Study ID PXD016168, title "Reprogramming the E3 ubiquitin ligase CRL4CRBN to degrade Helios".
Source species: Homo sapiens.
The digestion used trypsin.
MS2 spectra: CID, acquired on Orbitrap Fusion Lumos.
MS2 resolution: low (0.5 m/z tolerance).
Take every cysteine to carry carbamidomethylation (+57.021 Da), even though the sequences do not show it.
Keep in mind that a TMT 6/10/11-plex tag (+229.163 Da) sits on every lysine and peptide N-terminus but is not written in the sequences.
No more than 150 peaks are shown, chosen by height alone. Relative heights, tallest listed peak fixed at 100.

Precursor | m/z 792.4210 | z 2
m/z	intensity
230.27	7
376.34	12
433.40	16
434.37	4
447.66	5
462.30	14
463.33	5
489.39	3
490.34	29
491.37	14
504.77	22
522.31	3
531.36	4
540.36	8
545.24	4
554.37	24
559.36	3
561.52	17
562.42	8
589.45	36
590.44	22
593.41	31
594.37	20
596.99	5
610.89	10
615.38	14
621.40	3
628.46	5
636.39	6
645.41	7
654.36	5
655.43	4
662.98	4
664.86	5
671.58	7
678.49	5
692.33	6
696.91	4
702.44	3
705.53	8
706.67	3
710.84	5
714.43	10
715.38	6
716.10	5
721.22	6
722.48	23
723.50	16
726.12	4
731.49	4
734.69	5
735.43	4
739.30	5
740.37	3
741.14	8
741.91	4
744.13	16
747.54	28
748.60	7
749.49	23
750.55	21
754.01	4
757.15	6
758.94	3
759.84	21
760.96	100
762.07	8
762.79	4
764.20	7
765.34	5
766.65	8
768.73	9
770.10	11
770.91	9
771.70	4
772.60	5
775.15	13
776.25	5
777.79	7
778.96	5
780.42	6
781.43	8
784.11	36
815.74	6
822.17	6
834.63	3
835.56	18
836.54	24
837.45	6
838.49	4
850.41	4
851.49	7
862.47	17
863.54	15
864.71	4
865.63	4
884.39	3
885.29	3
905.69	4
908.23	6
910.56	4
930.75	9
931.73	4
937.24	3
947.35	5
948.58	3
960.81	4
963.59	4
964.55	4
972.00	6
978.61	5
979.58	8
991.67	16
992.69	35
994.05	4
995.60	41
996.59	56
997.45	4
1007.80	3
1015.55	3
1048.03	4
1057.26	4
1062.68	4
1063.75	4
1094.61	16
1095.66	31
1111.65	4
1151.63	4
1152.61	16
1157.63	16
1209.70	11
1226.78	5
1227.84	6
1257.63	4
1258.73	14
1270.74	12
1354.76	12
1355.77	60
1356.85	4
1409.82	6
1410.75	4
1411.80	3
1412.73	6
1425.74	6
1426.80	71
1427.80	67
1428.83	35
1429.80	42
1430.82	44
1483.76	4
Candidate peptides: {"PYVCLECGK": "very strong, 99%"}
Modified residues: only the fixed ones
Molecular formula: C64[13C]8H116N14[15N]2O19S2
Error: +1.3 ppm
Bond coverage: 8 of 8
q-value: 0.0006
Protein match: Zinc finger protein 787 (ZNF787, Q6DD87)
Position in protein: 279-287
Taxon: Homo sapiens
Precursor neutral mass: 1582.827 Da
Residues the ladder does not order: none
Identified fragments: 376.34 -> y1+ | 433.40 -> y2+ | 434.37 -> y2+ isotope | 462.30 -> a2+ | 490.34 -> b2+ | 561.52 -> a3+ | 589.45 -> b3+ | 593.41 -> y3+ | 722.48 -> y4+ | 731.49 -> b4-H2O+ | 749.49 -> b4+ | 835.56 -> y5+ | 862.47 -> b5+ | 963.59 -> a6+ | 991.67 -> b6+ | 995.60 -> y6+ | 1094.61 -> y7+ | 1151.63 -> b7+ | 1257.63 -> y8+